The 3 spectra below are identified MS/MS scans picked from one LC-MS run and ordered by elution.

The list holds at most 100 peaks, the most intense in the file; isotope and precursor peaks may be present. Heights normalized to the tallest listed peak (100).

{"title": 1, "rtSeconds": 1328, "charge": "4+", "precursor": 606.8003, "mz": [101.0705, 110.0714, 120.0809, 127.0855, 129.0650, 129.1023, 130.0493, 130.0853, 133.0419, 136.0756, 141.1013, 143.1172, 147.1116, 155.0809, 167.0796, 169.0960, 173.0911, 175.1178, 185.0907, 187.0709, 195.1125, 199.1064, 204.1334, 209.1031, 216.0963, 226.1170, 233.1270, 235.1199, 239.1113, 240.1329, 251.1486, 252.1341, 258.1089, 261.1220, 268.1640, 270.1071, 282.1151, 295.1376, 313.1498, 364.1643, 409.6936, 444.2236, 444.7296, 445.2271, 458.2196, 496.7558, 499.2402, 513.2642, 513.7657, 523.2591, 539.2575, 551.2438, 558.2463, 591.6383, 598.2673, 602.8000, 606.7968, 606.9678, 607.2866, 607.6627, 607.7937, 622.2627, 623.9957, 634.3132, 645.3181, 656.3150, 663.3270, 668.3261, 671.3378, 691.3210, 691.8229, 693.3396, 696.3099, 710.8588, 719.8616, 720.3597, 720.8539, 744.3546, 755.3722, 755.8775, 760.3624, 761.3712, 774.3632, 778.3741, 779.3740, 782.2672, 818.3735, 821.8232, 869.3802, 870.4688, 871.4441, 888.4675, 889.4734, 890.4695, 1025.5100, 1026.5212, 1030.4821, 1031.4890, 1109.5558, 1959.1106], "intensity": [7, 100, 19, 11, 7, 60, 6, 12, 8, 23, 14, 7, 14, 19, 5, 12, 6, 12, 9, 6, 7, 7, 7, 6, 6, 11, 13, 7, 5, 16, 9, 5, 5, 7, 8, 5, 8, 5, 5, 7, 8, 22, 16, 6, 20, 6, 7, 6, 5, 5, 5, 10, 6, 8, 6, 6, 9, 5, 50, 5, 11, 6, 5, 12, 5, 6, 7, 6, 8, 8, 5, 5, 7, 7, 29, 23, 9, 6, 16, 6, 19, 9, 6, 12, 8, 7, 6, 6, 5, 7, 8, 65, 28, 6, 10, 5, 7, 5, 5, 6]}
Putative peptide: PPGIGPDSGHAPSQTHPWRSASGK, firm
What each peak is: y1 = 147.1116 | y2 = 204.1334 | y8 = 888.4675 | y9 = 1025.5100 | y9^2 = 513.2642 | y12^2 = 671.3378 | y13^2 = 719.8616 | y14^2 = 755.3722 | y19^3 = 668.3261 | y20^2 = 1030.4821 | b2 = 195.1125 | b3 = 252.1341 | b7 = 634.3132 | b9 = 778.3741 | b10^2 = 458.2196 | y1-H2O = 129.1023 | y1-NH3 = 130.0853 | y4-NH3^2 = 173.0911 | y8-H2O = 870.4688 | y8-NH3 = 871.4441 | y10-NH3 = 1109.5558 | y13-H2O^2 = 710.8588 | b9-H2O = 760.3624 | b15-H2O^2 = 691.3210 | prec^4 = 606.7968 | internal-ASG = 216.0963 | internal-PGI = 268.1640 | internal-GPD = 270.1071 | internal-PSQ-H2O = 295.1376 | internal-PSQ = 313.1498 | imm(Q) = 101.0705 | imm(H) = 110.0714 | y9^2+i = 513.7657 | b15-H2O^2+i = 691.8229 | y13^2+i = 720.3597 | y14^2+i = 755.8775 | b9-H2O+i = 761.3712 | b9+i = 779.3740 | y8+i = 889.4734 | y8+2i = 890.4695 | y9+i = 1026.5212

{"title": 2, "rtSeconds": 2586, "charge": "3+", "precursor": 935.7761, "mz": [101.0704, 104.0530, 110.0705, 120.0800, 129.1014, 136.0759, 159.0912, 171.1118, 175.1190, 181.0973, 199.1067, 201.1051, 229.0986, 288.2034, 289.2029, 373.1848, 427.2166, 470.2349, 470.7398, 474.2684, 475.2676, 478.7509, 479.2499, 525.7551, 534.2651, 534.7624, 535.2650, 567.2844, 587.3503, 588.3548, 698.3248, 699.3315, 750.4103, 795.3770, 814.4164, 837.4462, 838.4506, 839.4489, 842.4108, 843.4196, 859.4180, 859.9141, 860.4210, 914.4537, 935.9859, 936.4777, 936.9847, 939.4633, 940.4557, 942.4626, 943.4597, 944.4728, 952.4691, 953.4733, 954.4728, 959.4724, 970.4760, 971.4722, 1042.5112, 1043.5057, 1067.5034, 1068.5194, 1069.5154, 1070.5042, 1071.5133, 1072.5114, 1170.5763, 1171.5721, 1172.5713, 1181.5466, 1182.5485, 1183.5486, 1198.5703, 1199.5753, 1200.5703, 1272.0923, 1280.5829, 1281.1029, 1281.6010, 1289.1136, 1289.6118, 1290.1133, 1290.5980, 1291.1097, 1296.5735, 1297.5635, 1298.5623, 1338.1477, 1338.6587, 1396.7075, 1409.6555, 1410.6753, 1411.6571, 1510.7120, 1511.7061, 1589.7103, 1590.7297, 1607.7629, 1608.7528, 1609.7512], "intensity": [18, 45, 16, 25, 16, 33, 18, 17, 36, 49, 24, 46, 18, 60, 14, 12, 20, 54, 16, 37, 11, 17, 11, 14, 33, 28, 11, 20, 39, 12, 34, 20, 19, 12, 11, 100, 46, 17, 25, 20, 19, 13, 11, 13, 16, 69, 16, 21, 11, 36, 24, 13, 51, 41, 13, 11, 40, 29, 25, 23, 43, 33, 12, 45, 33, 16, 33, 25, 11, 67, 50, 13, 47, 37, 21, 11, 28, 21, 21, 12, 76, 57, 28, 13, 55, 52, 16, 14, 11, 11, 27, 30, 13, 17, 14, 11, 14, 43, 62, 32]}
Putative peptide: MPPTRDPFQQPTLDNDDSYLGELR, firm
What each peak is: y1 = 175.1190 | y2 = 288.2034 | y4 = 474.2684 | y5 = 587.3503 | y6 = 750.4103 | y7 = 837.4462 | y8 = 952.4691 | y9 = 1067.5034 | y10 = 1181.5466 | y11 = 1296.5735 | y12 = 1409.6555 | y13 = 1510.7120 | y14 = 1607.7629 | y22^2 = 1289.1136 | b2 = 229.0986 | b6 = 698.3248 | b7 = 795.3770 | b8 = 942.4626 | b9 = 1070.5042 | b10 = 1198.5703 | y14-NH3 = 1590.7297 | y15-H2O^2 = 859.4180 | a2 = 201.1051 | a8 = 914.4537 | a9 = 1042.5112 | a10 = 1170.5763 | internal-LG = 171.1118 | internal-PT-H2O = 181.0973 | internal-PT = 199.1067 | internal-TRD = 373.1848 | internal-PTLD = 427.2166 | internal-PTRD = 470.2349 | imm(Q) = 101.0704 | imm(M) = 104.0530 | imm(F) = 120.0800 | imm(Y) = 136.0759 | y4+i = 475.2676 | y5+i = 588.3548 | b6+i = 699.3315 | y7+i = 838.4506 | y7+2i = 839.4489 | y15-H2O^2+i = 859.9141 | y15-H2O^2+2i = 860.4210 | b8+i = 943.4597 | y8+i = 953.4733 | y8+2i = 954.4728 | a9+i = 1043.5057 | b9+i = 1071.5133 | b9+2i = 1072.5114 | a10+i = 1171.5721 | a10+2i = 1172.5713 | y10+i = 1182.5485 | y10+2i = 1183.5486 | b10+i = 1199.5753 | b10+2i = 1200.5703 | y13+i = 1511.7061 | y14+i = 1608.7528 | y14+2i = 1609.7512

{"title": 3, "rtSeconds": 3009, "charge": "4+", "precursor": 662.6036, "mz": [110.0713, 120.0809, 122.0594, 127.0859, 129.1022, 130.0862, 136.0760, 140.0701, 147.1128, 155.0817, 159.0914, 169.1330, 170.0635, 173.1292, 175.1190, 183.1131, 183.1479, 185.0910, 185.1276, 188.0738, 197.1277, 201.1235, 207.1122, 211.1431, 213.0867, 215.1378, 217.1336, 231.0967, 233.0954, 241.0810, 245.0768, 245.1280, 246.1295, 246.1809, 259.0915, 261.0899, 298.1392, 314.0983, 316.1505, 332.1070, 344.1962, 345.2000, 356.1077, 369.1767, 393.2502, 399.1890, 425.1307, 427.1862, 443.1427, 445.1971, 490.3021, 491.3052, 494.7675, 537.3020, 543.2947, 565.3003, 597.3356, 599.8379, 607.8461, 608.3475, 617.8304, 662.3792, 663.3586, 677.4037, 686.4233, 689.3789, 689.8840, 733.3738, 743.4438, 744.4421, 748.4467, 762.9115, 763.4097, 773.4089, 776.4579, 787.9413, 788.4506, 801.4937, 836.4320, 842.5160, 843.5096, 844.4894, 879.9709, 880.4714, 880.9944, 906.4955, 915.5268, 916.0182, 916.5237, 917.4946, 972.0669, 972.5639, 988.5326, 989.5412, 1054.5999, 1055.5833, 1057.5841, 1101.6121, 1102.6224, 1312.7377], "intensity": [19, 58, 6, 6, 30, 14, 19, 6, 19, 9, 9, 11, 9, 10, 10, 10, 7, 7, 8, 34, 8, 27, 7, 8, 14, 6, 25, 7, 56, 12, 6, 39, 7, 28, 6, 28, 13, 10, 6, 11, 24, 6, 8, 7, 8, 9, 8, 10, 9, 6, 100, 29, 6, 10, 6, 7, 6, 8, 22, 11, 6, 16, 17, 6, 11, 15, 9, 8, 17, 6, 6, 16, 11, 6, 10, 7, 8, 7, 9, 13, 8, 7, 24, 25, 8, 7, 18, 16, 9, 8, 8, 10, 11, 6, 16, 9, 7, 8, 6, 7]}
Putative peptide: MEEDSLLAALHRQVPDVGPVPFVK, firm
What each peak is: y1 = 147.1128 | y2 = 246.1809 | y3 = 393.2502 | y3^2 = 197.1277 | y4 = 490.3021 | y6 = 686.4233 | y7 = 743.4438 | y8 = 842.5160 | y10 = 1054.5999 | y14^2 = 787.9413 | y15^2 = 844.4894 | y17^2 = 915.5268 | y18^2 = 972.0669 | b2 = 261.0899 | y1-H2O = 129.1022 | y1-NH3 = 130.0862 | a2 = 233.0954 | internal-DSL-H2O = 298.1392 | internal-EDS-H2O = 314.0983 | internal-DSL = 316.1505 | internal-EDS = 332.1070 | internal-VPF = 344.1962 | internal-PDVG = 369.1767 | internal-PDVGPV = 565.3003 | imm(H) = 110.0713 | imm(F) = 120.0809 | internal-VPF+i = 345.2000 | y4+i = 491.3052 | y7+i = 744.4421 | y18^2+i = 972.5639

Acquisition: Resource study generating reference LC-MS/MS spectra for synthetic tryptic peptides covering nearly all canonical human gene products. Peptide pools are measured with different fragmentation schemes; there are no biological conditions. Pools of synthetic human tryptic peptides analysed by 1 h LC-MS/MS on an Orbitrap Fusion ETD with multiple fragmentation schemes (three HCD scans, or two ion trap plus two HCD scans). The sample: run type: standard. The peptide ions were fragmented by HCD. These are synthetic peptides, not a digest.